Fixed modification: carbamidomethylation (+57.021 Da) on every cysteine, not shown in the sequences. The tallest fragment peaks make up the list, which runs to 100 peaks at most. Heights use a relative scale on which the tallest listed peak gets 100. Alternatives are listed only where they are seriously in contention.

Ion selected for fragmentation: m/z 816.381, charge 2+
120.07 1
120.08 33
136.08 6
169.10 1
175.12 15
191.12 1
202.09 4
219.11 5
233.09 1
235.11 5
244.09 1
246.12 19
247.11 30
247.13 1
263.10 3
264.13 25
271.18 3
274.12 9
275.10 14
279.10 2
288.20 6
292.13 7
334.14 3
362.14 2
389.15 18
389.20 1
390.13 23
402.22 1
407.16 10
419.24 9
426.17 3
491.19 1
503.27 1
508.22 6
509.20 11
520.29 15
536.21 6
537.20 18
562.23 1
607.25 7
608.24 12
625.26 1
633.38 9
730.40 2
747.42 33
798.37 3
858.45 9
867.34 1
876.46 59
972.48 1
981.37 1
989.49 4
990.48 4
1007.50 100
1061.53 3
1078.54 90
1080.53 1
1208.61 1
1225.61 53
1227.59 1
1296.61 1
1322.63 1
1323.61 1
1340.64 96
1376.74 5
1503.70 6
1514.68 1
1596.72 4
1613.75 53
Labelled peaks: 175.12 is y1 +R, 288.20 is y2 +I, 419.24 is y3 +M, 520.29 is y4 +T, 633.38 is y5 +L, 747.42 is y6 +N, 876.46 is y7 +E, 1007.50 is y8 +M, 1078.54 is y9 +A, 1225.61 is y10 +F, 1340.64 is y11 +D, 1503.70 is y12 +Y, 292.13 is b2 +QY, 407.16 is b3 +D, 625.26 is b5 +FA, 271.18 is y2-17, 402.22 is y3-17, 503.27 is y4-17, 858.45 is y7-18, 989.49 is y8-18, 990.48 is y8-17, 1322.63 is y11-18, 1323.61 is y11-17, 274.12 is b2-18, 275.10 is b2-17, 389.15 is b3-18, 390.13 is b3-17, 536.21 is b4-18, 537.20 is b4-17, 607.25 is b5-18, 608.24 is b5-17, 867.34 is b7-18, 981.37 is b8-18, 264.13 is a2, 191.12 is internal FA-28, 219.11 is internal FA, 233.09 is internal TM, 235.11 is internal DF-28, 244.09 is internal EN, 263.10 is internal DF, 279.10 is internal YD, 334.14 is internal DFA, 426.17 is internal YDF, 120.08 is F immonium, 136.08 is Y immonium
First choice: QYDFAMENLTMIR, 0.99
Mods: none
Monoisotopic mass: 1630.7483 Da
Explained intensity: 83%
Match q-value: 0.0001
Protein match: Protein bcn92 (LOC113500073, A0A7E5W7E9)
Residues: 55-67
Species: Trichoplusia ni
Residues whose order the peaks leave open: none

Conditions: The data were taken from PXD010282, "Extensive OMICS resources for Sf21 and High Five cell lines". The study's record names Spodoptera frugiperda and Trichoplusia ni. Conditions of this sample: strain: High Five; material: cells; extract: tryptic peptides, high pH reversed-phase prefractionated; method: MaxQuant Andromeda peak list, HCD FTMS. Proteolysis: trypsin. Processing: isotope clusters collapsed and converted to charge 1; other peaks left as measured.